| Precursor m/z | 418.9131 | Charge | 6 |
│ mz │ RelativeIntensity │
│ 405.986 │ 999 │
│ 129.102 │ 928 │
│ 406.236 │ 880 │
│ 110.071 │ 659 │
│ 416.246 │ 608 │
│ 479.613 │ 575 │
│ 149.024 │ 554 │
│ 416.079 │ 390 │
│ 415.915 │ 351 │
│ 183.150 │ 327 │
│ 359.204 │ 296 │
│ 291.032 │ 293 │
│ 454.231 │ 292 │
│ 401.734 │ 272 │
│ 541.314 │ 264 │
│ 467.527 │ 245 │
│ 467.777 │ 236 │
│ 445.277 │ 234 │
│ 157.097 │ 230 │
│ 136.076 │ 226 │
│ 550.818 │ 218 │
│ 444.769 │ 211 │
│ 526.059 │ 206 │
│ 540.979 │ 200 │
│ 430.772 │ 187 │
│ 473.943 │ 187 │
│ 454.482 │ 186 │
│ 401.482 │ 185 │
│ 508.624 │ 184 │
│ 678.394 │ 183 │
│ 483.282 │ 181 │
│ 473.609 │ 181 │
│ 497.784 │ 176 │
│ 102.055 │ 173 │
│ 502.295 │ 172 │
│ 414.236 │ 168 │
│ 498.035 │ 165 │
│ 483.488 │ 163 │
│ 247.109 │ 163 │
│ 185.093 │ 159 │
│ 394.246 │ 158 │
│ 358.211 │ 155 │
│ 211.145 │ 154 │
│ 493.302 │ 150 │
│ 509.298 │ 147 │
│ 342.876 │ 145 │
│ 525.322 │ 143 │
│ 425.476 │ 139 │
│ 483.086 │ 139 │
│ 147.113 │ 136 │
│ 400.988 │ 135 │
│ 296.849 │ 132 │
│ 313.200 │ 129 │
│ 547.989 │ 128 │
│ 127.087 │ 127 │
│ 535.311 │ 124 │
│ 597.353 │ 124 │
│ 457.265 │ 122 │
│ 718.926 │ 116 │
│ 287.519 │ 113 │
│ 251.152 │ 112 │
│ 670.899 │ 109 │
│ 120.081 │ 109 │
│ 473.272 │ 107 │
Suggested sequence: PLAKDLLHPSPEEEKRKHKKK, probability 90%
Modified residues: none
Calculated monoisotopic mass: 2507.4336 Da
Precursor mass error: +0.5 ppm
Explained intensity: 37%
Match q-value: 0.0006
Organism: Homo sapiens
Neutral mass: 2507.435 Da
Residues the ladder does not order: P1-L2, A3-H8, P11-K20
Annotation: 102.055 -> imm. E; 110.071 -> imm. H; 129.102 -> y1-H2O; 147.113 -> y1; 183.150 -> a2; 211.145 -> b2; 296.849 -> b8+++; 358.211 -> b10+++; 415.915 -> precursor-H2O^6; 416.079 -> precursor-NH3^6; 416.246 -> precursor-NH3^6 isotope; 444.769 -> b8++; 479.613 -> y11+++; 493.302 -> b9++; 508.624 -> y12+++; 540.979 -> y13+++; 541.314 -> y13+++ isotope; 597.353 -> y9-NH3++; 718.926 -> y11++

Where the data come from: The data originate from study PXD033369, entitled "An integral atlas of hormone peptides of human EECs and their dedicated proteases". Source organism: Homo sapiens. Prep note: protease digestion skipped. The experiment used Orbitrap Exploris 480 as its mass spectrometer.